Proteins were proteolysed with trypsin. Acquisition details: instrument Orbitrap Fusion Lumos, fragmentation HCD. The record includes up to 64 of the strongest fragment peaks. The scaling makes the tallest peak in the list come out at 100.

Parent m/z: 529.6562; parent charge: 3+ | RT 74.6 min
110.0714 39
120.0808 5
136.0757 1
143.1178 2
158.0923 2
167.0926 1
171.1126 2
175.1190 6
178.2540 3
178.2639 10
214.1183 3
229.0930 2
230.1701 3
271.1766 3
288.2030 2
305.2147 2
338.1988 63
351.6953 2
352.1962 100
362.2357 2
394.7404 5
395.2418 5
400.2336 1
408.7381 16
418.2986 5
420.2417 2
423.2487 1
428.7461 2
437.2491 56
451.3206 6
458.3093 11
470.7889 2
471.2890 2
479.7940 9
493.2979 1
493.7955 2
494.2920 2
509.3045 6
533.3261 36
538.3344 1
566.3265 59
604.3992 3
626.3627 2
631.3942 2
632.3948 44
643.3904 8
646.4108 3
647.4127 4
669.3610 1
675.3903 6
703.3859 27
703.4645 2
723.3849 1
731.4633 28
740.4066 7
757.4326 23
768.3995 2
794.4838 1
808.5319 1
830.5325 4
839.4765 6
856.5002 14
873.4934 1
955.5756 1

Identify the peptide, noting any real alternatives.
(tmtpro)-IDVVVNNAGILR, confident, 99%

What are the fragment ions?
y1-NH3 (158.0923); y1 (175.1190); y2-NH3 (271.1766); y2 (288.2030); tag ion (305.2147); b1 (418.2986); y8-NH3^2 (420.2417); y4 (458.3093); b2 (533.3261); a3 (604.3992); y6-NH3 (626.3627); b3 (632.3948); y6 (643.3904); a4 (703.4645); b4 (731.4633); y7-NH3 (740.4066); y7 (757.4326); b5 (830.5325); y8-NH3 (839.4765); y8 (856.5002); y9 (955.5756)

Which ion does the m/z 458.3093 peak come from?
Assignment for m/z 458.3093: y4, i.e. the last 4 residues (GILR), charge 1+.

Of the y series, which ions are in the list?
y1, y2, y4, y6, y7, y8 and y9.